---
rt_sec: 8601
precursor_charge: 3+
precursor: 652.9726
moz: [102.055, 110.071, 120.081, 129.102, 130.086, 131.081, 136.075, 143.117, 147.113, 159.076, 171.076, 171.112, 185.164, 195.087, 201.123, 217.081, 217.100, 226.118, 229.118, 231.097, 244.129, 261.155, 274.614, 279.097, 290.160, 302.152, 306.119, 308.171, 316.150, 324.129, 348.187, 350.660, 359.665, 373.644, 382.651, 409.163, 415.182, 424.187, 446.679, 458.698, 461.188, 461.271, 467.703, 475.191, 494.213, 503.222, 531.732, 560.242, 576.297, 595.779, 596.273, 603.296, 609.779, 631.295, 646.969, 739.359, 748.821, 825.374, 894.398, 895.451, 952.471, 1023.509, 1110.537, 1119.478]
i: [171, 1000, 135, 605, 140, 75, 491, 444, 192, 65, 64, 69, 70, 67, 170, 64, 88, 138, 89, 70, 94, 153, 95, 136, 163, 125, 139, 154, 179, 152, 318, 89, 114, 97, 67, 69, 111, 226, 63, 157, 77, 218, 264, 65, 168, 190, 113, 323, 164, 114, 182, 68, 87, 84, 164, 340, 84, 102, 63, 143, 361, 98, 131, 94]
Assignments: 102.055: Imm-E, 110.071: Imm-H, 129.102: y1-H2O, 130.086: y1-NH3, 131.081: y2++, 136.075: Imm-Y, 143.117: a2, 147.113: y1, 159.076: internal SA, 171.112: b2, 195.087: internal HG, 201.123: internal IS, 217.081: internal SE, 229.118: internal DI, 244.129: y2-NH3, 261.155: y2, 279.097: internal YD, 290.160: b3-H2O, 306.119: internal HGE-H2O, 308.171: b3, 316.150: b6++, 324.129: internal HGE, 348.187: y3, 350.660: b7-H2O++, 359.665: b7++, 415.182: b8-H2O++, 424.187: b8++, 458.698: b9-H2O++, 461.188: internal HGEH, 461.271: y4, 467.703: b9++, 494.213: b10-H2O++, 503.222: b10++, 531.732: b11++, 560.242: b12++, 576.297: y5, 596.273: y17+++, 603.296: a6, 609.779: b13++, 631.295: b6, 646.969: prec-H2O+++, 739.359: y6, 748.821: b15++, 825.374: y16++, 895.451: y8, 952.471: y9, 1023.509: y10, 1110.537: y11, 1119.478: b12
Proposed peptides:
1. GIHGEHSESAGGVYDISNK: 0.99
Elemental formula: C82H125N25O31; Mass error: -0.7 ppm; Bond coverage: 15 of 18; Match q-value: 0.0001; Protein: arginine kinase (Bm4166, A0A0H5S497); Residues the ladder does not order: G1-I2, G4-H6

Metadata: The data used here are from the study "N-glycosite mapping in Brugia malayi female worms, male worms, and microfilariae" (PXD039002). Origin (species): Brugia malayi. The sample: material: whole worms; time: adult male; treatment: PNGase F deglycosylation in 18O water; extract: total tryptic peptides (no enrichment). Protease for the digest: trypsin. The instrument used was Q Exactive.